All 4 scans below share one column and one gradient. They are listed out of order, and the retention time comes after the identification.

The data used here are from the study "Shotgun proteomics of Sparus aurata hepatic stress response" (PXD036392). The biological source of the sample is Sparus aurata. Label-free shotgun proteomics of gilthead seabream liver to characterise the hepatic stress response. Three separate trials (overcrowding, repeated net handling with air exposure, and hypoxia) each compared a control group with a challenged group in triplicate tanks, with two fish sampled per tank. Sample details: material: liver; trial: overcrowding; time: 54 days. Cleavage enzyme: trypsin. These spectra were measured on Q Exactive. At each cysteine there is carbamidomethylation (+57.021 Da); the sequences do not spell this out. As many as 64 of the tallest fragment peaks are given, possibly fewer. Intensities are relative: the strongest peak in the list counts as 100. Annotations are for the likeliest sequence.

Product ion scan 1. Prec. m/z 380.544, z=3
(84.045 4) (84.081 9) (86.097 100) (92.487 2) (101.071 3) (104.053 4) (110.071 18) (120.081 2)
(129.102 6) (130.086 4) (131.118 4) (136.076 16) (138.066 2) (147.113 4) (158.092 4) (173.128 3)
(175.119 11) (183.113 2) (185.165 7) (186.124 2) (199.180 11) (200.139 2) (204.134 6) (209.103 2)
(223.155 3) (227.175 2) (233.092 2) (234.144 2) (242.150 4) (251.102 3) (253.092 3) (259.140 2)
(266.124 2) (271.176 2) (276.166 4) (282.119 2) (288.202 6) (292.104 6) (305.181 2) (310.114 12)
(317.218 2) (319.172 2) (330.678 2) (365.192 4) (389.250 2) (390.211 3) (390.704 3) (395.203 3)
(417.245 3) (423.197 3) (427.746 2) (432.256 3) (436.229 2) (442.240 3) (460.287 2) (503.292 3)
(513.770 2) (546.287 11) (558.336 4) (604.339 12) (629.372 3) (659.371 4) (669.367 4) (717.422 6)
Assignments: 175.119: y(1) +R | 276.166: y(2) +T | 389.250: y(3) +L | 503.292: y(4) +N | 604.339: y(5) +T | 717.422: y(6) +I | 427.746: y(7) 2+ +H | 513.770: y(9) 2+ +GD | 423.197: b(4) | 319.172: b(6) 2+ +IT | 158.092: y(1)-NH3 | 259.140: y(2)-NH3 | 186.124: y(3)-H2O 2+ | 395.203: a(4) | 253.092: internal DH | 310.114: internal GDH | 86.097: imm L/I | 110.071: imm H
Sequences that fit:
#1 LGDHITNLTR, very high, 99%
Eluted at 32.5 min

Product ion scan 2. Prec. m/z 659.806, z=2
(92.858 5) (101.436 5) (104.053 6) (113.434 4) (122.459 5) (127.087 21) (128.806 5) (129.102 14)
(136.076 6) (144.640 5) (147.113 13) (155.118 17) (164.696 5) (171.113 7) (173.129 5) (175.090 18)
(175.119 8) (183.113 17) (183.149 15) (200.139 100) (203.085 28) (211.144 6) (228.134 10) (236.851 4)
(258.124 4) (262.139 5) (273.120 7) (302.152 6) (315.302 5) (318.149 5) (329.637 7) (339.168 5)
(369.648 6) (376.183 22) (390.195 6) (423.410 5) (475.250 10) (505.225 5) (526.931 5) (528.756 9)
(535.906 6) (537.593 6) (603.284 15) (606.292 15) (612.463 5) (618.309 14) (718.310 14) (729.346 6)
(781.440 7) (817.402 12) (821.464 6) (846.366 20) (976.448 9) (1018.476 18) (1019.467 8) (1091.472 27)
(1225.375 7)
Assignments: 147.113: y(1) +K | 262.139: y(2) +D | 376.183: y(3) +N | 475.250: y(4) +V | 606.292: y(5) +M | 976.448: y(9) | 1091.472: y(10) +D | 228.134: b(2) +NI | 129.102: y(1)-H2O | 200.139: a(2) | 104.053: imm M
Sequences that fit:
#1 NIDGANQMVNDK, very high, 99%
Eluted at 29.7 min

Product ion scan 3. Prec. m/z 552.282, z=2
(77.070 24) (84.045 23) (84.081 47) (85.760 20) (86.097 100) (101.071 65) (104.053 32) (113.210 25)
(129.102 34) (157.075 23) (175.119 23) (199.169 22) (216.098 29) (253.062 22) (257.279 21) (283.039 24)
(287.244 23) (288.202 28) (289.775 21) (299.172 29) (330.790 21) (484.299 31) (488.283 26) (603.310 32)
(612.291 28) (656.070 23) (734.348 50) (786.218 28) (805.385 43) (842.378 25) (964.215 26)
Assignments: 175.119: y(1) +R | 288.202: y(2) +L | 488.283: y(4) +AE | 603.310: y(5) +D | 734.348: y(6) +M | 805.385: y(7) +A | 299.172: b(3) +LGQ | 84.045: imm E-H2O | 86.097: imm L/I | 101.071: imm Q | 104.053: imm M
Sequences that fit:
#1 LGQAMDAELR, very high, 99%
Eluted at 47.1 min

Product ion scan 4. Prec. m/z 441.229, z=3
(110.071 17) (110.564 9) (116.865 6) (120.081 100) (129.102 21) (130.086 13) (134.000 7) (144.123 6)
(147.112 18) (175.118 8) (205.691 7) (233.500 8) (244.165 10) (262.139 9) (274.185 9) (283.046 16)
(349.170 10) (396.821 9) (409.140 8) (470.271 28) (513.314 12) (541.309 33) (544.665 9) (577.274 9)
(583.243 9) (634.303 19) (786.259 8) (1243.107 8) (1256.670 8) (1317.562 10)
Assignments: 147.112: y(1) +K | 262.139: y(2) +D | 349.170: y(3) +S | 634.303: y(6) +GLD | 470.271: b(4) | 541.309: b(5) +A | 129.102: y(1)-H2O | 130.086: y(1)-NH3 | 513.314: a(5) | 120.081: imm F
Sequences that fit:
#1 RALEAFGLDSDK, very high, 99%
Eluted at 55.3 min